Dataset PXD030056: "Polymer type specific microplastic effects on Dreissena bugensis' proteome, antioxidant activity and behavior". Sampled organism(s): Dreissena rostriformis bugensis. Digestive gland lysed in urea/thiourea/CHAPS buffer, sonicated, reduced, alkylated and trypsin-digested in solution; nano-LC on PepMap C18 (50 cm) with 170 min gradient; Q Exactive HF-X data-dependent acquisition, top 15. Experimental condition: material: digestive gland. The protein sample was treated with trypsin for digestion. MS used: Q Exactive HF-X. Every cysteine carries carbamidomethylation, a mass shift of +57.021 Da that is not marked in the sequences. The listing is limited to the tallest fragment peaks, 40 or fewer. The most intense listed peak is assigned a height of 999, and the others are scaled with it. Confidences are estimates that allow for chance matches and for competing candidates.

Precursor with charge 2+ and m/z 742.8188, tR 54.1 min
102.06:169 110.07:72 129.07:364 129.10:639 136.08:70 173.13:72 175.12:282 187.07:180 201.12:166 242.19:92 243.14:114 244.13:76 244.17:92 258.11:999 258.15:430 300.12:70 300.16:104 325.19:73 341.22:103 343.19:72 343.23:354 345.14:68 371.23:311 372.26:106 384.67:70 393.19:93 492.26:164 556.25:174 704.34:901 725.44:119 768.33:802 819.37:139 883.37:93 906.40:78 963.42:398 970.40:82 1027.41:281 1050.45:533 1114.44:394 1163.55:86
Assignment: AGELSGSDPDYAM(ox)R (99%)
Modifications: oxidation on M13
Molecular formula: C60H93N17O25S
Precursor mass error: -1.3 ppm
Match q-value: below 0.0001
Residues whose order the peaks leave open: A1-G2, P9-D10, A12-M13
Matched peaks:
- 102.06: imm. E
- 129.07: b_2
- 136.08: imm. Y
- 175.12: y_1
- 258.11: b_3
- 258.15: int LSG
- 300.12: int SDP
- 300.16: int GEL
- 393.19: y_3
- 492.26: y_4-CH4SO
- 556.25: y_4
- 704.34: y_6-CH4SO
- 768.33: y_6
- 883.37: y_7
- 906.40: y_8-CH4SO
- 963.42: y_9-CH4SO
- 970.40: y_8
- 1027.41: y_9
- 1050.45: y_10-CH4SO
- 1114.44: y_10